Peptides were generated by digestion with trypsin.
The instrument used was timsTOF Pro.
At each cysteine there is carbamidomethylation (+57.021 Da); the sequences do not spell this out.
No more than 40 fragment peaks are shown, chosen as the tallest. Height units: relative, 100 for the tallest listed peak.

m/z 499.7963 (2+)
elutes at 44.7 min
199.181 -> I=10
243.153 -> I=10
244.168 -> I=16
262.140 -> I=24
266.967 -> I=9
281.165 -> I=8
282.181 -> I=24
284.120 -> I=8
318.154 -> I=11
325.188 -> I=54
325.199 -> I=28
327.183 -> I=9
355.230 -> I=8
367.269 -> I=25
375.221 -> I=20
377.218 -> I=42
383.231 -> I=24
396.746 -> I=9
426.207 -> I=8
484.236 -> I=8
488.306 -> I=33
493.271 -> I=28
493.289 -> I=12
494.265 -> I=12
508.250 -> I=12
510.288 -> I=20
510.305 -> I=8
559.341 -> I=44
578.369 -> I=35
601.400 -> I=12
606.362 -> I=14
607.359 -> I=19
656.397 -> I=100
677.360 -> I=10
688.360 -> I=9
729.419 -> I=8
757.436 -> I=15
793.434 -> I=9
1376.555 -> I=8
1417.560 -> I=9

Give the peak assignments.
262.140 -> y2 +DK, 375.221 -> y3 +L, 488.306 -> y4 +I, 559.341 -> y5 +A, 656.397 -> y6 +P, 757.436 -> y7 +T, 325.188 -> b3-H2O, 493.271 -> b5-H2O, 494.265 -> b5-NH3, 606.362 -> b6-H2O, 282.181 -> internal-PAI, 510.288 -> internal-PAILD

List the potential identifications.
QLTPAILDK
Conf.: very high
Lower-ranked matches: nothing close

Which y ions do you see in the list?
y2, y3, y4, y5, y6 and y7.

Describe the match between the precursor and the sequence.
The calculated m/z comes out at 499.7977, for an error of -2.8 ppm.